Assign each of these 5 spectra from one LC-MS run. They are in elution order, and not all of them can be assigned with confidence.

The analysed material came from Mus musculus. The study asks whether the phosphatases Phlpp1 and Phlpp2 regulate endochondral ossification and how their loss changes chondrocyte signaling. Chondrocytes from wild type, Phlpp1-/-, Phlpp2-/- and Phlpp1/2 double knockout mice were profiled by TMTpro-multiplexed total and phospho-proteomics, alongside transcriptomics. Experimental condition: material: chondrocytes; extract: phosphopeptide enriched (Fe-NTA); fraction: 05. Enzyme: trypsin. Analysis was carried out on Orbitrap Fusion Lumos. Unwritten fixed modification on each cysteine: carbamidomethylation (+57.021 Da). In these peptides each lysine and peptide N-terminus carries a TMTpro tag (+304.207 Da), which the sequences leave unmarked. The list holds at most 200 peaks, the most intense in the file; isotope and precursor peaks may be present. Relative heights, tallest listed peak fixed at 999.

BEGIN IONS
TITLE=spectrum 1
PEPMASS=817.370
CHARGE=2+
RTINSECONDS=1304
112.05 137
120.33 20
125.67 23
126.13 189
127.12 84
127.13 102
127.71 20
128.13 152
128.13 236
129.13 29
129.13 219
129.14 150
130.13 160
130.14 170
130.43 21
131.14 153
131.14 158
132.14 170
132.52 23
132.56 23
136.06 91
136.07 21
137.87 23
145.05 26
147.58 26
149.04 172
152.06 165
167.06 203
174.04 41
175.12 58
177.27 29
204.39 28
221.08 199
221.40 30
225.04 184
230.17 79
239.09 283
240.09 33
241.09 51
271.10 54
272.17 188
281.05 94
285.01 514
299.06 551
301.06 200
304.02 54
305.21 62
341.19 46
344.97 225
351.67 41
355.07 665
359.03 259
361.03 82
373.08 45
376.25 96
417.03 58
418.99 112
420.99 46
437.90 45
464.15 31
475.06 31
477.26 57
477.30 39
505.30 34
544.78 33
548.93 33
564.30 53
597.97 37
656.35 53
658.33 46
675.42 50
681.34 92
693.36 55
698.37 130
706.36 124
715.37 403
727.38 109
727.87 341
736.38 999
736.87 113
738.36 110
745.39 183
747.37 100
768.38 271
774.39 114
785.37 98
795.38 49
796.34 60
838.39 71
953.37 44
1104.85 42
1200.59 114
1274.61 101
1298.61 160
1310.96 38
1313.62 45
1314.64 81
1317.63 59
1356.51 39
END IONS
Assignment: AEM(+15.99)ADSNRS(+79.97)PR
Probability: 85%
Fragment annotation: 175.12 is y1+, 272.17 is y2+, 796.34 is y6+, 376.25 is b1+, 505.30 is b2+, 838.39 is b5+, 341.19 is y3-H3PO4+, 698.37 is y6-H3PO4+, 774.39 is b5-CH4SO+, 477.30 is a2+, 768.38 is precursor-H3PO4++, 785.37 is precursor-CH4SO++, 305.21 is whole tag, 126.13 is reporter ion, 127.12 is reporter ion, 127.13 is reporter ion, 128.13 is reporter ion, 128.13 is reporter ion, 129.13 is reporter ion, 129.13 is reporter ion, 129.14 is reporter ion, 130.13 is reporter ion, 130.14 is reporter ion, 131.14 is reporter ion, 131.14 is reporter ion, 132.14 is reporter ion

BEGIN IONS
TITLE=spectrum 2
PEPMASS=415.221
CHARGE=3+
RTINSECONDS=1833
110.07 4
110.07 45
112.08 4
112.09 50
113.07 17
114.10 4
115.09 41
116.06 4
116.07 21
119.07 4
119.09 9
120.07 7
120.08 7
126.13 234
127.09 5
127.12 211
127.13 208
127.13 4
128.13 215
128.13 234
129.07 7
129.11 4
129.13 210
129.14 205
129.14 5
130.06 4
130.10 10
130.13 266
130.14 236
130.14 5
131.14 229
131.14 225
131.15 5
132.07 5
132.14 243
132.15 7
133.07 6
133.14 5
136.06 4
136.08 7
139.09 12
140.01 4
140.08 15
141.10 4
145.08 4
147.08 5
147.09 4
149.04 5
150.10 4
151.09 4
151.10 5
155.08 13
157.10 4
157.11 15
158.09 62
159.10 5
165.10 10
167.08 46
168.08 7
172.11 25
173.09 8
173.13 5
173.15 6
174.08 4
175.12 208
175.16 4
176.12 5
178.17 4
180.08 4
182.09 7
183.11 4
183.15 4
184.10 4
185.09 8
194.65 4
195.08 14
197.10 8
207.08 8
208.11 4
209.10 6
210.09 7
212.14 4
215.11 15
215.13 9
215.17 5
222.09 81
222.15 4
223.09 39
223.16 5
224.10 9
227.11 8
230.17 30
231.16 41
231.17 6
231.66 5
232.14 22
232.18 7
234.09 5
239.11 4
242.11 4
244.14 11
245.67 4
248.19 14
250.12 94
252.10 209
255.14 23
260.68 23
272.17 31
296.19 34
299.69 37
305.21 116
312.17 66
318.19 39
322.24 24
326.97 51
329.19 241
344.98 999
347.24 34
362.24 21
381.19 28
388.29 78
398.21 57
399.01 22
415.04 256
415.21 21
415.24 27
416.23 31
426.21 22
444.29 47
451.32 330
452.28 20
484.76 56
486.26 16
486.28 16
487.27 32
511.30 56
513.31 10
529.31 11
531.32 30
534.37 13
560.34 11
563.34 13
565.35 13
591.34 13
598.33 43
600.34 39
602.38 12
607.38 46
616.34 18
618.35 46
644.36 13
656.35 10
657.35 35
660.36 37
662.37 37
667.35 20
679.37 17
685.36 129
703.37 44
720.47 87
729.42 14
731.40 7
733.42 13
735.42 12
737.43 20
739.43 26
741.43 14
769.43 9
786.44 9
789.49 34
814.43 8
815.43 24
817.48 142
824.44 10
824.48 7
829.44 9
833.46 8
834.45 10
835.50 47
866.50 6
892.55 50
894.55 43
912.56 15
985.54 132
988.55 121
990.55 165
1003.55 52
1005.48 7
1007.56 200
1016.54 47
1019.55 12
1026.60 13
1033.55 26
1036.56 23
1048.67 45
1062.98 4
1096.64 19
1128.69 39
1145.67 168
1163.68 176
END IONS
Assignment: RSSLS(+79.97)PGR
Probability: 90%
Other candidates: SRSLS(+79.97)PGR, 5%
Fragment annotation under the best match: 175.12 is y1+, 232.14 is y2+, 329.19 is y3+, 165.10 is y3++, 231.16 is b1++, 318.19 is b3++, 157.11 is y1-H2O+, 158.09 is y1-NH3+, 215.11 is y2-NH3+, 312.17 is y3-NH3+, 398.21 is y4-H3PO4+, 511.30 is y5-H3PO4+, 598.33 is y6-H3PO4+, 685.36 is y7-H3PO4+, 531.32 is b2-NH3+, 618.35 is b3-NH3+, 817.48 is b5-H3PO4+, 486.28 is b7-H3PO4++, 607.38 is a3+, 112.09 is immonium R-NH3, 129.11 is immonium R, 305.21 is whole tag, 126.13 is reporter ion, 127.12 is reporter ion, 127.13 is reporter ion, 127.13 is reporter ion, 128.13 is reporter ion, 128.13 is reporter ion, 129.13 is reporter ion, 129.14 is reporter ion, 129.14 is reporter ion, 130.13 is reporter ion, 130.14 is reporter ion, 130.14 is reporter ion, 131.14 is reporter ion, 131.14 is reporter ion, 131.15 is reporter ion, 132.14 is reporter ion, 132.15 is reporter ion, 133.14 is reporter ion, 159.10 is y1-NH3+ iso1, 176.12 is y1+ iso1, 231.66 is b1++ iso1

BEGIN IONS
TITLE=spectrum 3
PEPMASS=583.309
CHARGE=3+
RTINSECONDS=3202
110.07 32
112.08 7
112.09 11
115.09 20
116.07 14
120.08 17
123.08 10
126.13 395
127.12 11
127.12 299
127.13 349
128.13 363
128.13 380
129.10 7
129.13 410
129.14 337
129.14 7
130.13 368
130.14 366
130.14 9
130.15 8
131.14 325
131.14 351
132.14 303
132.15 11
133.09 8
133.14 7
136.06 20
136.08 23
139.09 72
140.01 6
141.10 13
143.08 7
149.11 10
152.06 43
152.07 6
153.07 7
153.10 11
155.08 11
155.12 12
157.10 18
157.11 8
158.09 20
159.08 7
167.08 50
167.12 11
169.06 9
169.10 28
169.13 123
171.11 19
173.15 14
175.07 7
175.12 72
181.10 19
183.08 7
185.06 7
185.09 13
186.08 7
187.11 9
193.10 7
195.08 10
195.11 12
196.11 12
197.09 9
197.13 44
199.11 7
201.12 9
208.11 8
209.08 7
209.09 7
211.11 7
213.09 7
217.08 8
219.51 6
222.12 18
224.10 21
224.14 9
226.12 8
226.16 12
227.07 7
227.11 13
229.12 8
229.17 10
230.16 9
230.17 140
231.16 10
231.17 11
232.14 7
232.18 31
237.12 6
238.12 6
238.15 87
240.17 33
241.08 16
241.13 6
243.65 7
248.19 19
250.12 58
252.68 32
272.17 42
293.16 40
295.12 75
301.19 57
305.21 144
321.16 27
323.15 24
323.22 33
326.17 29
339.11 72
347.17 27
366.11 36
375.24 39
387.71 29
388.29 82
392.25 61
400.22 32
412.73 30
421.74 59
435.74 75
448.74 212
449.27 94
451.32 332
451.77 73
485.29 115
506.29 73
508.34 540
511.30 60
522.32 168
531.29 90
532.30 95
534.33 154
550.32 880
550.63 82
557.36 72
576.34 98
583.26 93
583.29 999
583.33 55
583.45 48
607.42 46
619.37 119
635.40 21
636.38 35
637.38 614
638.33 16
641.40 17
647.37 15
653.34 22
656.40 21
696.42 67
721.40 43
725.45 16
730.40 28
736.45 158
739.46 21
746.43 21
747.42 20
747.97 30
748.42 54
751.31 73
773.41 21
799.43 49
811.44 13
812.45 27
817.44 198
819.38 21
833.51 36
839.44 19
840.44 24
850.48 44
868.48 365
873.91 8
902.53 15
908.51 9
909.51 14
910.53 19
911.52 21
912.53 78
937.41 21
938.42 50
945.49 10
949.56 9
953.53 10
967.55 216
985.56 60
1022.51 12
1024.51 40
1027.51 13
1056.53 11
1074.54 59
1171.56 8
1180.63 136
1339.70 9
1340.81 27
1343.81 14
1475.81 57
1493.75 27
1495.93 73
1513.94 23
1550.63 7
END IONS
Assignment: SGTPTS(+79.97)PVEGK
Probability: 99%
Fragment annotation: 451.32 is y1+, 226.16 is y1++, 508.34 is y2+, 637.38 is y3+, 736.45 is y4+, 833.51 is y5+, 392.25 is b1+, 449.27 is b2+, 550.32 is b3+, 647.37 is b4+, 748.42 is b5+, 619.37 is y3-H2O+, 902.53 is y6-H3PO4+, 451.77 is y6-H3PO4++, 532.30 is b3-H2O+, 730.40 is b5-H2O+, 817.44 is b6-H3PO4+, 522.32 is a3+, 159.08 is int(GT), 169.13 is int(PV-CO), 171.11 is int(TP-CO), 181.10 is int(TP-H2O), 197.13 is int(PV), 199.11 is int(TP), 201.12 is int(VE-CO), 211.11 is int(VE-H2O), 229.12 is int(VE), 326.17 is int(PVE), 366.11 is int(PTS(+79.97)), 305.21 is whole tag, 126.13 is reporter ion, 127.12 is reporter ion, 127.12 is reporter ion, 127.13 is reporter ion, 128.13 is reporter ion, 128.13 is reporter ion, 129.13 is reporter ion, 129.14 is reporter ion, 129.14 is reporter ion, 130.13 is reporter ion, 130.14 is reporter ion, 130.14 is reporter ion, 130.15 is reporter ion, 131.14 is reporter ion, 131.14 is reporter ion, 132.14 is reporter ion, 132.15 is reporter ion, 133.14 is reporter ion

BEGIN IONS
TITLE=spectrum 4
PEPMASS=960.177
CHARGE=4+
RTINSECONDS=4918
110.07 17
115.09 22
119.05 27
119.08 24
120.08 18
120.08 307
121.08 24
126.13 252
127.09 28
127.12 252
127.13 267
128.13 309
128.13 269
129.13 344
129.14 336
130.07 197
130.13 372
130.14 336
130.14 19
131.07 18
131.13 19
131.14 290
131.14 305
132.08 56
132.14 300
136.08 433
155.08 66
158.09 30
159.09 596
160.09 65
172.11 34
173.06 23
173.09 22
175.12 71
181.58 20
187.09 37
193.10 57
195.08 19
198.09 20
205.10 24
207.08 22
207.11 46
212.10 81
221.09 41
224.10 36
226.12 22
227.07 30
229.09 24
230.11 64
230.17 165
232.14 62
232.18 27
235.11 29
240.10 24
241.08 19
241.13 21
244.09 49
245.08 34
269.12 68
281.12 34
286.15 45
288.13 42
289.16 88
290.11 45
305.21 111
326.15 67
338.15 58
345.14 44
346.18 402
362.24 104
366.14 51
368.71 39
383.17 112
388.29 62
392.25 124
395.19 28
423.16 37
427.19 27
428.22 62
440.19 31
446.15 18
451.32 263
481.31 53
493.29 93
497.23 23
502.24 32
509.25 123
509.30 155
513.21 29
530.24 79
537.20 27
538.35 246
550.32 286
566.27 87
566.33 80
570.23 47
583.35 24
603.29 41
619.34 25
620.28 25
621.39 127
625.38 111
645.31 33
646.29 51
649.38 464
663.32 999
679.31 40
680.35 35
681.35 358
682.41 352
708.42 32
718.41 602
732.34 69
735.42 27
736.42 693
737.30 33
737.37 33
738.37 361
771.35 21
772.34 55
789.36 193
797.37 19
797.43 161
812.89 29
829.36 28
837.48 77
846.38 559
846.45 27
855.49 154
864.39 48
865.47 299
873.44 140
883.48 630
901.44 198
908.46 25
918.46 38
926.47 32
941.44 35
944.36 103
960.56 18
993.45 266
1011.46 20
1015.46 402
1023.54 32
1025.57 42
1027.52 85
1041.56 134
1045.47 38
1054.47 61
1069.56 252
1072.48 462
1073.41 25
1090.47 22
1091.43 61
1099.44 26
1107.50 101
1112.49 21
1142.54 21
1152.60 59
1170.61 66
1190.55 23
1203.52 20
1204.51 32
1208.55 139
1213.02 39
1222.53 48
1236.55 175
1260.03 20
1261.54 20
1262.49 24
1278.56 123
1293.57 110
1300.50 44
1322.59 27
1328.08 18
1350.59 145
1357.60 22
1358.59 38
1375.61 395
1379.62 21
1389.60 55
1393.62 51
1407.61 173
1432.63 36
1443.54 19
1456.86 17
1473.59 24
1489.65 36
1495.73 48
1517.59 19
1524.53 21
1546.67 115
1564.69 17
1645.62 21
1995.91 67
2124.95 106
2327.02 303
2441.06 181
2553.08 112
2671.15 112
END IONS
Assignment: STGVSFWTQDSDENEQERQS(+79.97)DTEDGSSK
Probability: 75%
Other candidates: STGVSFWTQDSDENEQERQSDT(+79.97)EDGSSK, 15%; STGVSFWTQDS(+79.97)DENEQERQSDTEDGSSK, 5%
Too few site-determining ions to place the modification firmly.
Fragment annotation under the best match: 451.32 is y1+, 538.35 is y2+, 625.38 is y3+, 682.41 is y4+, 797.43 is y5+, 926.47 is y6+, 1027.52 is y7+, 1142.54 is y8+, 392.25 is b1+, 493.29 is b2+, 550.32 is b3+, 649.38 is b4+, 736.42 is b5+, 883.48 is b6+, 1069.56 is b7+, 1170.61 is b8+, 908.46 is y6-H2O+, 1495.73 is y11-H3PO4+, 812.89 is y12-H3PO4++, 941.44 is y14-H3PO4++, 1995.91 is y15-H3PO4+, 2124.95 is y16-H3PO4+, 2327.02 is y18-H3PO4+, 2671.15 is y21-H3PO4+, 718.41 is b5-H2O+, 865.47 is b6-H2O+, 1152.60 is b8-H2O+, 621.39 is a4+, 708.42 is a5+, 855.49 is a6+, 1041.56 is a7+, 345.14 is int(TQD), 446.15 is int(QDSD), 120.08 is immonium F, 159.09 is immonium W, 305.21 is whole tag, 126.13 is reporter ion, 127.12 is reporter ion, 127.13 is reporter ion, 128.13 is reporter ion, 128.13 is reporter ion, 129.13 is reporter ion, 129.14 is reporter ion, 130.13 is reporter ion, 130.14 is reporter ion, 130.14 is reporter ion, 131.13 is reporter ion, 131.14 is reporter ion, 131.14 is reporter ion, 132.14 is reporter ion, 121.08 is immonium F iso1, 160.09 is immonium W iso1

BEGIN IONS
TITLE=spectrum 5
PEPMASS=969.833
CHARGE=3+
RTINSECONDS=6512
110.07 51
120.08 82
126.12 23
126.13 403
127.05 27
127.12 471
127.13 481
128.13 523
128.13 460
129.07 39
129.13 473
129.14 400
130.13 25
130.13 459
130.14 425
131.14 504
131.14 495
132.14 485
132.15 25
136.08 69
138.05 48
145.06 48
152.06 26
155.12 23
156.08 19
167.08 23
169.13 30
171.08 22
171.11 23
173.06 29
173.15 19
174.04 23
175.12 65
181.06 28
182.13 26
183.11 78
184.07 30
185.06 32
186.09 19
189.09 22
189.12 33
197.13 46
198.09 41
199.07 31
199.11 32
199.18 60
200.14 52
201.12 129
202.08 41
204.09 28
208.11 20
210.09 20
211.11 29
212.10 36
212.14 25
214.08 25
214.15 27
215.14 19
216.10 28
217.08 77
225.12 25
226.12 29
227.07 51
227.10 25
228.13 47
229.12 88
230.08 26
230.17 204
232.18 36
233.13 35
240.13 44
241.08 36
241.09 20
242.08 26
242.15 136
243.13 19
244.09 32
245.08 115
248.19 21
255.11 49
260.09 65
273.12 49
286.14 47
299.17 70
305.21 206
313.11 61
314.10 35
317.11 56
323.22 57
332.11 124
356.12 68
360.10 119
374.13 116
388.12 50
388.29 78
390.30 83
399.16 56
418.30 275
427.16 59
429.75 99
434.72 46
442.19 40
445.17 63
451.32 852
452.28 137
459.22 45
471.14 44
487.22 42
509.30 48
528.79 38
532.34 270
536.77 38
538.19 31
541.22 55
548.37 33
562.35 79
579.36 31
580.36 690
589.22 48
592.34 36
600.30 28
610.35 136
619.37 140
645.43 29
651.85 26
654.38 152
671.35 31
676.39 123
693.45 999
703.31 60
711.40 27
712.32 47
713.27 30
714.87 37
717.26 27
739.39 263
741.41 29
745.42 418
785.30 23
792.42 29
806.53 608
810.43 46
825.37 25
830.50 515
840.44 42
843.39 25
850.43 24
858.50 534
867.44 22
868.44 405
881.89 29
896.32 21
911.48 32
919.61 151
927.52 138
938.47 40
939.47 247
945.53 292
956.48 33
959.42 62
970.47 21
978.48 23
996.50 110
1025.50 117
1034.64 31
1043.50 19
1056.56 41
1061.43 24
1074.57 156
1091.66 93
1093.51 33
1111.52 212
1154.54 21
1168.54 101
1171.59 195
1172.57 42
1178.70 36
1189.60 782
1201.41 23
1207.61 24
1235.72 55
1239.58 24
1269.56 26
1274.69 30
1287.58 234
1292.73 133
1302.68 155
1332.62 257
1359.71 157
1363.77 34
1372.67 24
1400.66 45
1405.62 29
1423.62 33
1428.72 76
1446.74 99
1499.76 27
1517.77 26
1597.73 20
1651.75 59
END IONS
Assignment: LNSGS(+79.97)LSEDLGSAGGSGDIILEK
Probability: 99%
Fragment annotation: 451.32 is y1+, 580.36 is y2+, 693.45 is y3+, 806.53 is y4+, 919.61 is y5+, 1034.64 is y6+, 1091.66 is y7+, 1178.70 is y8+, 1235.72 is y9+, 1292.73 is y10+, 1363.77 is y11+, 418.30 is b1+, 532.34 is b2+, 619.37 is b3+, 676.39 is b4+, 843.39 is b5+, 956.48 is b6+, 1043.50 is b7+, 1287.58 is b9+, 1400.66 is b10+, 562.35 is y2-H2O+, 745.42 is b5-H3PO4+, 825.37 is b5-H2O+, 858.50 is b6-H3PO4+, 938.47 is b6-H2O+, 945.53 is b7-H3PO4+, 1025.50 is b7-H2O+, 1074.57 is b8-H3PO4+, 1154.54 is b8-H2O+, 1189.60 is b9-H3PO4+, 1269.56 is b9-H2O+, 1302.68 is b10-H3PO4+, 1359.71 is b11-H3PO4+, 1446.74 is b12-H3PO4+, 1517.77 is b13-H3PO4+, 1597.73 is b13-H2O+, 390.30 is a1+, 1372.67 is a10+, 127.05 is int(SG-H2O), 129.07 is int(AG), 145.06 is int(SG), 171.11 is int(LG), 173.06 is int(GD), 183.11 is int(LS-H2O), 184.07 is int(NS-H2O), 186.09 is int(AGG), 189.09 is int(SE-CO), 198.09 is int(GSA-H2O), 199.07 is int(SE-H2O), 201.12 is int(LS), 202.08 is int(NS), 215.14 is int(LE-CO), 216.10 is int(GSA), 217.08 is int(SE), 225.12 is int(LE-H2O), 227.07 is int(ED-H2O), 229.12 is int(DL), 242.08 is int(SGD-H2O), 243.13 is int(LE), 245.08 is int(ED), 260.09 is int(SGD), 273.12 is int(GSAG), 286.14 is int(DLG), 314.10 is int(SED-H2O), 317.11 is int(GSGD), 332.11 is int(SED), 305.21 is whole tag, 126.12 is reporter ion, 126.13 is reporter ion, 127.12 is reporter ion, 127.13 is reporter ion, 128.13 is reporter ion, 128.13 is reporter ion, 129.13 is reporter ion, 129.14 is reporter ion, 130.13 is reporter ion, 130.13 is reporter ion, 130.14 is reporter ion, 131.14 is reporter ion, 131.14 is reporter ion, 132.14 is reporter ion, 132.15 is reporter ion